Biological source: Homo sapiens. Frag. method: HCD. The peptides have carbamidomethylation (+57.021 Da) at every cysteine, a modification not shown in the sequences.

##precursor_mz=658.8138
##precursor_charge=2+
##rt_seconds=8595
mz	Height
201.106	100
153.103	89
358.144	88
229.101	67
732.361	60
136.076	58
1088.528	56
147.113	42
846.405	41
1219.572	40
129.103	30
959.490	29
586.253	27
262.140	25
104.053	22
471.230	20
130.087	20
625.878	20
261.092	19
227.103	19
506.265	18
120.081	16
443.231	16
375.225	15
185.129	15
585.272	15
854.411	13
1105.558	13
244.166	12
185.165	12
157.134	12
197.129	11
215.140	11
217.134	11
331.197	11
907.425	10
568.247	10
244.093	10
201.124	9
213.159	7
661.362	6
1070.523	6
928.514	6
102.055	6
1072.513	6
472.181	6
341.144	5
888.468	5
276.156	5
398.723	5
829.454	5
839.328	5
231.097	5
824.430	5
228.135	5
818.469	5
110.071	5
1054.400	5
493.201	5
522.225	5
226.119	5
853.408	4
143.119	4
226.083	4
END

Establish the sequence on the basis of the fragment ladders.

Given a precursor m/z of 658.8138 and a charge of 2+, the neutral mass equals 1315.613 Da.

y series (read from the C-terminus; start 19.018, water plus a proton):
y1 147.113: +128.095 = K
y2 262.140: +115.027 = a gap consistent with D
y3 375.225: +113.085 = L/I
y4 506.265: +131.040 = M
y6 732.361: +226.096 = possibly E + P (order not shown)
y7 846.405: +114.044 = N
y8 959.490: +113.085 = L/I
y9 1088.528: +129.038 = E
y10 1219.572: +131.044 = M
Final y -> MH+: 97.05 = P

b ladder (N-terminus first), start = proton (1.007):
b2 229.101: +228.094 = possibly D + L/I, or E + V, or M + P, or N + N (order not shown)
b3 358.144: +129.043 = E
b4 471.230: +113.086 = L/I
b5 585.272: +114.042 = N

So far the sequence reads PMELN[gap 226.096]ML[gap 115.027]K, with masses in place of the unread parts. Mass does not tell L from I, so L stands for either.

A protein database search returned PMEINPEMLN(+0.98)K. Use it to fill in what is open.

PE accounts for the 226.096 gap (calc. 226.095).
N(+0.98) accounts for the 115.027 gap (calc. 115.027).
The peptide's calculated mass is 1315.615 Da.

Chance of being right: 99%
Matched peaks:
147.113 → y1+
262.140 → y2+
375.225 → y3+
506.265 → y4+
732.361 → y6+
846.405 → y7+
959.490 → y8+
1088.528 → y9+
1219.572 → y10+
229.101 → b2+
358.144 → b3+
471.230 → b4+
585.272 → b5+
129.103 → y1-H2O+
130.087 → y1-NH3+
1070.523 → y9-H2O+
568.247 → b5-NH3+
201.106 → a2+
443.231 → a4+
227.103 → PE internal
228.135 → IN internal
261.092 → ME internal
341.144 → NPE internal
586.253 → PEMLN(+0.98) internal
102.055 → immonium E
104.053 → immonium M